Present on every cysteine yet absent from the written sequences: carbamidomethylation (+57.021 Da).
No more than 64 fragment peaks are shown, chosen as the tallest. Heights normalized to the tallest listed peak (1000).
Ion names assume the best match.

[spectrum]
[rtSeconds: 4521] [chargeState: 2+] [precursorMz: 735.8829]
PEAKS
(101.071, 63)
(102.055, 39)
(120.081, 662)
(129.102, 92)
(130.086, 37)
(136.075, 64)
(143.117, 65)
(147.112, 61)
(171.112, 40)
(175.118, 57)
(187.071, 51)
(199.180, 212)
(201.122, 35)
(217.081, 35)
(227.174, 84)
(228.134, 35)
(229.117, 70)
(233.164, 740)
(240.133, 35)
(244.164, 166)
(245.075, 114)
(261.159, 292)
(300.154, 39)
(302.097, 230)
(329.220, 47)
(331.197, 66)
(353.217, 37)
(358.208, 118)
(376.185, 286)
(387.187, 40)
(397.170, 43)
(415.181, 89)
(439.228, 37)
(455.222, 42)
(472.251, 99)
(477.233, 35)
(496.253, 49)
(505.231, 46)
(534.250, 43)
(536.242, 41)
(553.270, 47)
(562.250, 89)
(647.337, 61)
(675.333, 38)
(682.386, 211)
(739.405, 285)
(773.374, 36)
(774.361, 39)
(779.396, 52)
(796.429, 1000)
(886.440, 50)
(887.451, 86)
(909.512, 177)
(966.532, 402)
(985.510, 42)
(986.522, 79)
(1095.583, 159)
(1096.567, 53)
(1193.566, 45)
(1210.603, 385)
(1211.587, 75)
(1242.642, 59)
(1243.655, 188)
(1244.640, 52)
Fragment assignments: y(1) +K (147.112), y(2) +P (244.164), y(3) +N (358.208), y(4) +N (472.251), y(6) +PL (682.386), y(7) +G (739.405), y(8) +G (796.429), y(9) +L (909.512), y(10) +G (966.532), y(11) +E (1095.583), y(12) +D (1210.603), b(2) +FL (261.159), b(3) +D (376.185), b(4) +E (505.231), b(5) +G (562.250), b(6) +L (675.333), y(1)-18 (129.102), y(1)-17 (130.086), y(4)-17 (455.222), y(8)-17 (779.396), y(12)-17 (1193.566), a(2) (233.164), a(4) (477.233), a(5) (534.250), a(6) (647.337), int. GL-28 (143.117), int. GL (171.112), int. EG (187.071), int. LD-28 (201.122), int. DE-28 (217.081), int. LN (228.134), int. LD (229.117), int. DE (245.075), int. EGL (300.154), int. DEG (302.097), int. LDEG (415.181), int. PLNN (439.228), immonium E (102.055), immonium F (120.081)
Candidate: FLDEGLGGPLNNPK
Posterior probability: 0.99
Precursor mass error: -0.1 ppm
Share of listed intensity explained: 80%
Bond coverage: 11 of 13
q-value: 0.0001
Neutral mass: 1469.751 Da
Order not fixed by the main ion series: F1-L2, P9-L10

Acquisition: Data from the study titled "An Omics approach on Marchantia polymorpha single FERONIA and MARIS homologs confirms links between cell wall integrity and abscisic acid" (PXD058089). Taxonomy: Marchantia polymorpha. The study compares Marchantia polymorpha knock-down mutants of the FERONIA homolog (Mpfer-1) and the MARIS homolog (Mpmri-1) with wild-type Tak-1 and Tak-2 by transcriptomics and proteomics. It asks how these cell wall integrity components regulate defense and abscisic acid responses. Recorded for this sample: run type: fraction series; material: thallus with rhizoids; pooled conditions: Tak-1, Tak-2, Mpfer-1, Mpmri-1; extract: strong cation exchange fractionation; fraction: SCX fraction 6. The peptides come from proteins digested with trypsin. Acquisition details: instrument Q Exactive Plus, fragmentation HCD.